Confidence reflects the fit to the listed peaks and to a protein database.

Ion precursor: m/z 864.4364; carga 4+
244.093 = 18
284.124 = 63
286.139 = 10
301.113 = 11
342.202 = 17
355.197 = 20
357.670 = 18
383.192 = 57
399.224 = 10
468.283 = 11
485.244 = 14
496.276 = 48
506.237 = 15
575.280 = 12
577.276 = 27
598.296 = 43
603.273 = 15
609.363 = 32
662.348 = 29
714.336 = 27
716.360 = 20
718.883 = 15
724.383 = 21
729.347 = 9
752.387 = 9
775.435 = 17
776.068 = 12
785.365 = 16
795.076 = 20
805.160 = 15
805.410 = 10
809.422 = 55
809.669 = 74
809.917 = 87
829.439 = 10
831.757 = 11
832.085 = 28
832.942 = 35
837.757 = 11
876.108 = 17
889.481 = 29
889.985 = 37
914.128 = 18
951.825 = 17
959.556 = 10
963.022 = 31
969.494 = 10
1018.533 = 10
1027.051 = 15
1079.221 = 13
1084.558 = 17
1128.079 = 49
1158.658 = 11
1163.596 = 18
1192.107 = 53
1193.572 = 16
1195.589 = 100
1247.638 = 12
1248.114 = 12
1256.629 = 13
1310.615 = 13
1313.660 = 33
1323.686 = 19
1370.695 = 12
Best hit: GYPGEVLIDQGASDQFLDLLKPEALAHAMAER
Probability: 0.99
Chemical formula: C153H240N40O49S
Explained intensity: 85%
Cleavages seen: 22 of 31
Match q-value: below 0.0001
Species: Paracoccus denitrificans
Ions assigned: 244.093 is int DQ | 284.124 is int PGE | 286.139 is int GEV | 301.113 is int DQG | 342.202 is int EVL | 355.197 is int KPE | 357.670 is y6^2 | 383.192 is int PGEV | 399.224 is int GEVL | 468.283 is int LKPE | 485.244 is y9^2 | 496.276 is int PGEVL | 506.237 is y4 | 575.280 is a6 | 577.276 is y5 | 598.296 is y11^2 | 603.273 is b6 | 609.363 is int PGEVLI | 662.348 is y12^2 | 714.336 is y6 | 716.360 is b7 | 718.883 is y13^2 | 752.387 is y20^3 | 775.435 is y14^2 | 776.068 is y21^3 | 785.365 is y7 | 795.076 is y22^3 | 809.422 is y30^4 | 809.669 is y30^4 iso1 | 809.917 is y30^4 iso2 | 829.439 is b8 | 832.942 is y15^2 | 837.757 is y23^3 | 876.108 is y24^3 | 889.481 is y16^2 | 889.985 is y16^2 iso1 | 963.022 is y17^2 | 969.494 is y9 | 1018.533 is y18-NH3^2 | 1027.051 is y18^2 | 1084.558 is y19^2 | 1128.079 is y20^2 | 1163.596 is y21^2 | 1192.107 is y22^2 | 1195.589 is y11 | 1247.638 is y23-NH3^2 | 1313.660 is y24^2 | 1323.686 is y12

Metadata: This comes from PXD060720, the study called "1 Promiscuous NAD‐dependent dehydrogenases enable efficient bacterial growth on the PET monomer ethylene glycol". The sample was prepared from Paracoccus denitrificans SD1. Protease: trypsin. Fragmentation was carried out by HCD, with Orbitrap Exploris 480 as the instrument.